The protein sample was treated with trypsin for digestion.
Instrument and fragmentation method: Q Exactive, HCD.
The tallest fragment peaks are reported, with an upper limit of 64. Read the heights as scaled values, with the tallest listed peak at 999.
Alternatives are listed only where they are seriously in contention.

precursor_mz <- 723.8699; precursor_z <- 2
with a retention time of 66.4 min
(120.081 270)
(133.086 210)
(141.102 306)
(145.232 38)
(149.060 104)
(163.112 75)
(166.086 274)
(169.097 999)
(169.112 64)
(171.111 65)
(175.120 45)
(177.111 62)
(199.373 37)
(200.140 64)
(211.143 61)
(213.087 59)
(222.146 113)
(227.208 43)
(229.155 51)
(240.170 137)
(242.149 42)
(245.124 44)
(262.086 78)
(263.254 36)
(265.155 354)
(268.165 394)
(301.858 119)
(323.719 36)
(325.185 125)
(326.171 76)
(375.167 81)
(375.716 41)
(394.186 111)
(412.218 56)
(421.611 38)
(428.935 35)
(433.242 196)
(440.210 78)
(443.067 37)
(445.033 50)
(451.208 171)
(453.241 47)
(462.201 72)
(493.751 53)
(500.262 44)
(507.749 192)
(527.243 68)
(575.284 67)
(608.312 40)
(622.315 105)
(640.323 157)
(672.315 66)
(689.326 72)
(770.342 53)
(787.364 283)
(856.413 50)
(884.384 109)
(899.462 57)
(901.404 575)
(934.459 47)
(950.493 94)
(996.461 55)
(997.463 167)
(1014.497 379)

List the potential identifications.
DPLNSLM(+15.99)NLPAVF, probability 99%

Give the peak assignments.
b8 901.404, internal PAV 268.165, b9 1014.497, y2 265.155, b7 787.364, y1 166.086, Imm-F 120.081, y4 433.242, b9-NH3 997.463, b6 640.323, internal PLN 325.185, b8-NH3 884.384, b6-H2O 622.315, b9-CH4SO 950.493, internal LM(+15.99)N 375.167, b4 440.210, b3 326.171, internal NSLM(+15.99) 462.201, b5 527.243, b2 213.087, a4 412.218, b7-NH3 770.342

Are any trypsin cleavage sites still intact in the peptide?
Zero missed sites.

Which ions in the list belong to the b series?
b2, b3, b4, b5, b6, b7, b8 and b9.

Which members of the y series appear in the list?
y1, y2 and y4.

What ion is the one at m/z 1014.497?
Ion b9 is the peak at m/z 1014.497: the first 9 residues (DPLNSLMNL), charge 1+.